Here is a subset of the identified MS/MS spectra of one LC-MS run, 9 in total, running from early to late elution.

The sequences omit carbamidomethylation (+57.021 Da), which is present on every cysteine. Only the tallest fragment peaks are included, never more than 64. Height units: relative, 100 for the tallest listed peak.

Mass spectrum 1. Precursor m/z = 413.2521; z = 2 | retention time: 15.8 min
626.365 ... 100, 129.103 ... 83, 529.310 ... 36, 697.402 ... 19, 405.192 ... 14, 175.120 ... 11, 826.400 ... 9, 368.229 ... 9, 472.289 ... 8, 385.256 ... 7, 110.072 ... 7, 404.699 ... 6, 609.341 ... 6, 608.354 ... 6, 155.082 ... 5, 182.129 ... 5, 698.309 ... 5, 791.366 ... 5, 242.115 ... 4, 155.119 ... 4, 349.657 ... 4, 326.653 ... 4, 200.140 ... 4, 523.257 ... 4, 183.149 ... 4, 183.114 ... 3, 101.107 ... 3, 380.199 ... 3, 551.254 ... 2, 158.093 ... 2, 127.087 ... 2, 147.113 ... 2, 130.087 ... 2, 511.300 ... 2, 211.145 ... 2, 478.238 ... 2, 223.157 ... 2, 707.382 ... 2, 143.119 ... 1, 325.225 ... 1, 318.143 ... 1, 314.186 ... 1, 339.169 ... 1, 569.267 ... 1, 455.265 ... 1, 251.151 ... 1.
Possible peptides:
* KAPGSPIR, near certain
Mass error: +3.4 ppm
Protein: Phosphate acetyltransferase (HMPREF9195_00377, A0AA87NUD3)
Peaks accounted for: 175.120 -> y1; 385.256 -> y3; 472.289 -> y4; 529.310 -> y5; 626.365 -> y6; 697.402 -> y7; 200.140 -> b2; 158.093 -> y1-NH3; 368.229 -> y3-NH3; 455.265 -> y4-NH3; 511.300 -> y5-H2O; 608.354 -> y6-H2O; 609.341 -> y6-NH3; 182.129 -> b2-H2O; 183.114 -> b2-NH3; 101.107 -> a1; 127.087 -> int PG-CO; 155.082 -> int PG; 183.149 -> int PI-CO; 211.145 -> int PI; 242.115 -> int PGS; 339.169 -> int PGSP

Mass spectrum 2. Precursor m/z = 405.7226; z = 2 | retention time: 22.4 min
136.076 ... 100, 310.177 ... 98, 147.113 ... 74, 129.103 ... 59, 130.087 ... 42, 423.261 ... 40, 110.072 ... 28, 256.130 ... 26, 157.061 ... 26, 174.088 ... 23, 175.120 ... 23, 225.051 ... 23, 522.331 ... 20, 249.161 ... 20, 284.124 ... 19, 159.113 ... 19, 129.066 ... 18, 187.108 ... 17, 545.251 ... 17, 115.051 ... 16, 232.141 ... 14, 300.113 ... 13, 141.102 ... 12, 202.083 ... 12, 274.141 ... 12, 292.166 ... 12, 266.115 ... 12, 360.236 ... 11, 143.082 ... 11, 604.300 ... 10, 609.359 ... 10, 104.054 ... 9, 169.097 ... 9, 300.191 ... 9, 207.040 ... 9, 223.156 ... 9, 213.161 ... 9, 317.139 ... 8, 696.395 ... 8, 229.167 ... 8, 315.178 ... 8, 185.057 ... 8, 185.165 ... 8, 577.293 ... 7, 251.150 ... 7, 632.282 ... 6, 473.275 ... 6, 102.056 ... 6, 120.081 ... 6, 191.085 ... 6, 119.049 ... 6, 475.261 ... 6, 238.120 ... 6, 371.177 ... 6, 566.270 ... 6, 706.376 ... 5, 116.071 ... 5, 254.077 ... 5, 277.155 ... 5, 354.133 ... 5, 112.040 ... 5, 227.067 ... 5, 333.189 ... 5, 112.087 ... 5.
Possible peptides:
* NSSVLYK, near certain
Mass error: +2.9 ppm
Protein: Lipoprotein (HMPREF9195_01319, A0AA87NMA6)
Peaks accounted for: 147.113 -> y1; 310.177 -> y2; 423.261 -> y3; 522.331 -> y4; 609.359 -> y5; 696.395 -> y6; 202.083 -> b2; 129.103 -> y1-H2O; 130.087 -> y1-NH3; 292.166 -> y2-H2O; 185.057 -> b2-NH3; 174.088 -> a2; 159.113 -> int SV-CO; 169.097 -> int SV-H2O; 185.165 -> int VL-CO; 187.108 -> int SV; 213.161 -> int VL; 249.161 -> int LY-CO; 256.130 -> int SSV-H2O; 274.141 -> int SSV; 277.155 -> int LY; 300.191 -> int SVL; 136.076 -> Imm-Y

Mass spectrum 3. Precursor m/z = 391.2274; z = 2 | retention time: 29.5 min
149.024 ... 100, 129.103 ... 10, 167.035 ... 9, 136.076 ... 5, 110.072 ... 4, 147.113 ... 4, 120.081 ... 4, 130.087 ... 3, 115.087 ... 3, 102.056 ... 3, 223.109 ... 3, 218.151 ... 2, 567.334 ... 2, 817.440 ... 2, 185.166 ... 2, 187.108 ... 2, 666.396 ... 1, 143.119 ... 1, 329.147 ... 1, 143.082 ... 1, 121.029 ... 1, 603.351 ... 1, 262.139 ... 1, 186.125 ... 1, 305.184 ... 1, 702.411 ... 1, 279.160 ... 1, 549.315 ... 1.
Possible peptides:
* SYIISAK, very likely
Mass error: +2.7 ppm
Protein: Acetyl-CoA C-acetyltransferase (HMPREF9195_01621, A0AA87TEM2)
Peaks accounted for: 147.113 -> y1; 218.151 -> y2; 305.184 -> y3; 129.103 -> y1-H2O; 130.087 -> y1-NH3; 223.109 -> a2; 136.076 -> Imm-Y

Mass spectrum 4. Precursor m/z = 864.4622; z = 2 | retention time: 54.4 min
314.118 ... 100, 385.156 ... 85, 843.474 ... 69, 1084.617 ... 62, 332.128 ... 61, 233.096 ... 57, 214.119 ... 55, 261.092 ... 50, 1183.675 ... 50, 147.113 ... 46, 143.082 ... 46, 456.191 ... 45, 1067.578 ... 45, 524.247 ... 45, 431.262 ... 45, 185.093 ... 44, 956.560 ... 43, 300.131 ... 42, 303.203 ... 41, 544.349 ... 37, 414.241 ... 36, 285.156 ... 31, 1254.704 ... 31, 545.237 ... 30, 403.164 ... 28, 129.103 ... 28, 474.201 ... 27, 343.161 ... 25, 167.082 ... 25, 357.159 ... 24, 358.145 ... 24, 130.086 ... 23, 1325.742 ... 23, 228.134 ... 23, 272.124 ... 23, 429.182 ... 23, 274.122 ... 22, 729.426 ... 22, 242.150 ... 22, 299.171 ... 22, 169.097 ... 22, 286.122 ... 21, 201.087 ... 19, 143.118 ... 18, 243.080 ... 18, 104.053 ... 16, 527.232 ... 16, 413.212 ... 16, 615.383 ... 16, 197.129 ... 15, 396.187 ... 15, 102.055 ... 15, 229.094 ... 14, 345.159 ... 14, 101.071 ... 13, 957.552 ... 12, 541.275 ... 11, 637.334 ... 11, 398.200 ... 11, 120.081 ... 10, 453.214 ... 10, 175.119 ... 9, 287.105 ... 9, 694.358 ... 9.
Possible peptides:
* EMAAAAVQINNAIQGVK, near certain
Mass error: +3.6 ppm
Protein: Methyl-accepting chemotaxis protein (HMPREF9195_00082, A0AA87NUZ2)
Peaks accounted for: 147.113 -> y1; 303.203 -> y3; 431.262 -> y4; 544.349 -> y5; 615.383 -> y6; 729.426 -> y7; 843.474 -> y8; 956.560 -> y9; 1084.617 -> y10; 1183.675 -> y11; 1254.704 -> y12; 1325.742 -> y13; 261.092 -> b2; 332.128 -> b3; 403.164 -> b4; 474.201 -> b5; 545.237 -> b6; 129.103 -> y1-H2O; 130.086 -> y1-NH3; 414.241 -> y4-NH3; 1067.578 -> y10-NH3; 243.080 -> b2-H2O; 314.118 -> b3-H2O; 385.156 -> b4-H2O; 456.191 -> b5-H2O; 527.232 -> b6-H2O; 102.055 -> a1; 233.096 -> a2; 143.082 -> int AA; 214.119 -> int AAA; 228.134 -> int VQ; 229.094 -> int NN; 242.150 -> int QI; 274.122 -> int MAA; 285.156 -> int QGV; 299.171 -> int AVQ; 300.131 -> int NNA; 345.159 -> int MAAA; 413.212 -> int INNA; 101.071 -> Imm-Q; 104.053 -> Imm-M

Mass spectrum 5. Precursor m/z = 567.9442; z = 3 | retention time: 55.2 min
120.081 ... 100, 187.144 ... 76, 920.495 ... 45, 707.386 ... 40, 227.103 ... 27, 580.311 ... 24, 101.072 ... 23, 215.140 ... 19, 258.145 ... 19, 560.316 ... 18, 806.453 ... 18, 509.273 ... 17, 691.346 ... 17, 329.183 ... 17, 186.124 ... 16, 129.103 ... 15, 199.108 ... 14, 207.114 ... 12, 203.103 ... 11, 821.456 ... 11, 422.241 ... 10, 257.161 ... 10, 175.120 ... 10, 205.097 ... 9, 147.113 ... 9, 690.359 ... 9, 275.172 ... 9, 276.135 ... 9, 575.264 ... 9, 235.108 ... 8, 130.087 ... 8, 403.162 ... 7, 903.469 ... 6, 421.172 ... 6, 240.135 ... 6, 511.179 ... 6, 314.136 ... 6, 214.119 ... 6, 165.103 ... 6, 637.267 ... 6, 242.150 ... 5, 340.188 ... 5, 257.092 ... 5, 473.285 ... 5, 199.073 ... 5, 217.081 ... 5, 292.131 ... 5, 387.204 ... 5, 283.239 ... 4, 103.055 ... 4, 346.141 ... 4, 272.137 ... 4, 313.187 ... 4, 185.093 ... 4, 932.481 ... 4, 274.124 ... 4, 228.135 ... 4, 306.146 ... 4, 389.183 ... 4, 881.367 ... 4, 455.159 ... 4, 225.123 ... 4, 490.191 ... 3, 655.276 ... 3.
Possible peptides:
* FGSEFSPELQASFQK, near certain
Mass error: +3.6 ppm
Protein: Hemoglobin fetal subunit beta (P02081)
Peaks accounted for: 147.113 -> y1; 275.172 -> y2; 422.241 -> y3; 509.273 -> y4; 580.311 -> y5; 821.456 -> y7; 205.097 -> b2; 292.131 -> b3; 421.172 -> b4; 655.276 -> b6; 881.367 -> b8; 129.103 -> y1-H2O; 130.087 -> y1-NH3; 257.161 -> y2-H2O; 258.145 -> y2-NH3; 690.359 -> y6-H2O; 691.346 -> y6-NH3; 932.481 -> y8-H2O; 403.162 -> b4-H2O; 637.267 -> b6-H2O; 306.146 -> int ASF; 313.187 -> int LQA; 314.136 -> int SPE; 340.188 -> int PEL; 101.072 -> Imm-Q; 120.081 -> Imm-F
Likely also present: TINVFSALNR (2+), giving 175.120 -> y1; 215.140 -> b2; 329.183 -> b3; 473.285 -> y4; 560.316 -> y5; 707.386 -> y6; 806.453 -> y7; 920.495 -> y8

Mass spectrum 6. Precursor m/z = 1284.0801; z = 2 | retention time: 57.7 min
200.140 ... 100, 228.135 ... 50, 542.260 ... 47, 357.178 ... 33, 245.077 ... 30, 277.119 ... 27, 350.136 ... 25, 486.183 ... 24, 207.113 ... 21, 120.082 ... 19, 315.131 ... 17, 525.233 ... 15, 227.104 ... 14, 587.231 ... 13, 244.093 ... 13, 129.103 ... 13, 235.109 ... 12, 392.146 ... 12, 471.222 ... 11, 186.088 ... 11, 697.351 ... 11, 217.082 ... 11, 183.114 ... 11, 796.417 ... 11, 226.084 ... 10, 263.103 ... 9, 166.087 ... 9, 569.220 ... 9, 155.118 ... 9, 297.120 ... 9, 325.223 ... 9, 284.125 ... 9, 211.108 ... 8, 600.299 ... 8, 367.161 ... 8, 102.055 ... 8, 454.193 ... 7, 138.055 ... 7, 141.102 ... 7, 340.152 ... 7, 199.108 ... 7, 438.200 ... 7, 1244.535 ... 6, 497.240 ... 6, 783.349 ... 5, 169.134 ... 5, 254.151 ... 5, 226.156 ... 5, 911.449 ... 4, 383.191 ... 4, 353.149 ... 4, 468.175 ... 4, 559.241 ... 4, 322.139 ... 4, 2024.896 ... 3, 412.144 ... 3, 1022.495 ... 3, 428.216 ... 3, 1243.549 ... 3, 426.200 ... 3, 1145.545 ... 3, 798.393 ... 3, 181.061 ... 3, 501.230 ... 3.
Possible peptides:
* NIENAPEGSDTPVKQEDVSFDEF, very likely
Mass error: +4.3 ppm
Protein: Lipoprotein (HMPREF9195_01508, A0AA87NQS1)
Peaks accounted for: 166.087 -> y1; 1243.549 -> y10; 228.135 -> b2; 357.178 -> b3; 471.222 -> b4; 542.260 -> b5; 277.119 -> y2-H2O; 392.146 -> y3-H2O; 211.108 -> b2-NH3; 340.152 -> b3-NH3; 454.193 -> b4-NH3; 525.233 -> b5-NH3; 200.140 -> a2; 186.088 -> int NA; 199.108 -> int TP; 207.113 -> int SF-CO; 217.082 -> int DT; 226.084 -> int EN-H2O; 227.104 -> int PE; 235.109 -> int SF; 244.093 -> int EN; 245.077 -> int ED; 263.103 -> int FD; 284.125 -> int PEG; 297.120 -> int ENA-H2O; 315.131 -> int ENA; 325.223 -> int PVK; 350.136 -> int SFD; 428.216 -> int IENA; 486.183 -> int PEGSD; 501.230 -> int KQED; 587.231 -> int PEGSDT; 697.351 -> int PVKQED; 102.055 -> Imm-E; 120.082 -> Imm-F

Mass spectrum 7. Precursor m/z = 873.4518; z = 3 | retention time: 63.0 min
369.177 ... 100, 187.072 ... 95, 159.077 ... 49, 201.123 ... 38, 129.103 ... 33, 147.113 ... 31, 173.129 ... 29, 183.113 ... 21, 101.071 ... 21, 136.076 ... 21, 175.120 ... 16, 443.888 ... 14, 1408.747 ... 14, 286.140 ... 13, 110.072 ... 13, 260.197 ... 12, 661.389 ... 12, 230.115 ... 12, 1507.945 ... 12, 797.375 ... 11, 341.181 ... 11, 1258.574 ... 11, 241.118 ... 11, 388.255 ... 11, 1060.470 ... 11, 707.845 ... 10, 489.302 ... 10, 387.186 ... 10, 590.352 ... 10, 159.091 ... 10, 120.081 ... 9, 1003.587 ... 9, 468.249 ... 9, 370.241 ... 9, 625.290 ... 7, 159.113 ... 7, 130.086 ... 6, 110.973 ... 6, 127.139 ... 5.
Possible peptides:
* DAVTVTGTVTEHAFDATQLATTQIK, very likely
Mass error: +3.8 ppm
Protein: Endonuclease/exonuclease/phosphatase domain-containing protein (HMPREF9195_00879, A0AA87NV39)
Peaks accounted for: 147.113 -> y1; 260.197 -> y2; 388.255 -> y3; 489.302 -> y4; 590.352 -> y5; 661.389 -> y6; 1003.587 -> y9; 187.072 -> b2; 286.140 -> b3; 387.186 -> b4; 129.103 -> y1-H2O; 130.086 -> y1-NH3; 369.177 -> b4-H2O; 468.249 -> b5-H2O; 159.077 -> a2; 173.129 -> int VT-CO; 183.113 -> int VT-H2O; 201.123 -> int VT; 230.115 -> int TQ; 101.071 -> Imm-Q; 110.072 -> Imm-H; 120.081 -> Imm-F

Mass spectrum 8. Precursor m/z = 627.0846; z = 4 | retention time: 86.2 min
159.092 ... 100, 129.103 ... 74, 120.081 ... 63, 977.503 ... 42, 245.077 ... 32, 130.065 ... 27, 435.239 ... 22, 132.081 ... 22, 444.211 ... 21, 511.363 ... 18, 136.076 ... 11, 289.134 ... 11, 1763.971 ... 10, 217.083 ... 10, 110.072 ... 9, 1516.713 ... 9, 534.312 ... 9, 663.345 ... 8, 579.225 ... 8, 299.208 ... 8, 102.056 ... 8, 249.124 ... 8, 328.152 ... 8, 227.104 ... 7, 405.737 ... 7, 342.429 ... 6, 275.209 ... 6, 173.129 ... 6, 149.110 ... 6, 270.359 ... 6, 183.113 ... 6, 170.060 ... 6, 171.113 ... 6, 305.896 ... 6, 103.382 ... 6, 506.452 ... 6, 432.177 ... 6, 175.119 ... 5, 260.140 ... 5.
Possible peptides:
* LGLKVPETWDEFISNLEVCKK, very likely
Mass error: +4.3 ppm
Protein: Uncharacterized protein (HMPREF9195_01512, A0AA87NTU1)
Peaks accounted for: 275.209 -> y2; 435.239 -> y3; 534.312 -> y4; 663.345 -> y5; 977.503 -> y8; 171.113 -> b2; 511.363 -> b5; 129.103 -> y1-H2O; 217.083 -> int DE-CO; 227.104 -> int PE; 245.077 -> int DE; 289.134 -> int CK; 299.208 -> int GLK; 328.152 -> int PET; 444.211 -> int SNLE; 102.056 -> Imm-E; 120.081 -> Imm-F; 159.092 -> Imm-W

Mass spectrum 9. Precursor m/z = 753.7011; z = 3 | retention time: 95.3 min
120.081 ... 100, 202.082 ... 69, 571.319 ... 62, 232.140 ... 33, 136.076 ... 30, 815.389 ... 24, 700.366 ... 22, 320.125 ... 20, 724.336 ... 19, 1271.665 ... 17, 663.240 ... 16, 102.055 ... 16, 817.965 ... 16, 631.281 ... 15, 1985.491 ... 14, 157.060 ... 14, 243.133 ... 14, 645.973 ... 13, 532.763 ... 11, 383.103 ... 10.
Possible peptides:
* SNYFFESILETLDEPLEGR, very likely
Mass error: +3.2 ppm
Protein: Aminopeptidase (HMPREF9195_01601, A0AA87NSB9)
Peaks accounted for: 232.140 -> y2; 571.319 -> y5; 700.366 -> y6; 815.389 -> y7; 202.082 -> b2; 243.133 -> int LE; 102.055 -> Imm-E; 120.081 -> Imm-F; 136.076 -> Imm-Y

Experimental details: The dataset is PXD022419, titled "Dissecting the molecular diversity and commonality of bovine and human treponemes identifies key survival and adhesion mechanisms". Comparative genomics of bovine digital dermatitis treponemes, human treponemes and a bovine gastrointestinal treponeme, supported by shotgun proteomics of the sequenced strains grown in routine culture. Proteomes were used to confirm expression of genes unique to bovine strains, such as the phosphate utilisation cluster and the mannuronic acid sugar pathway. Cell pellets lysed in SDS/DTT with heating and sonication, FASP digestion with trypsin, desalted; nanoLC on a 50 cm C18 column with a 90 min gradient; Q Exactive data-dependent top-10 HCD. Sample details: material: cell pellet. Protease used: trypsin. Note that the instrument was Q Exactive.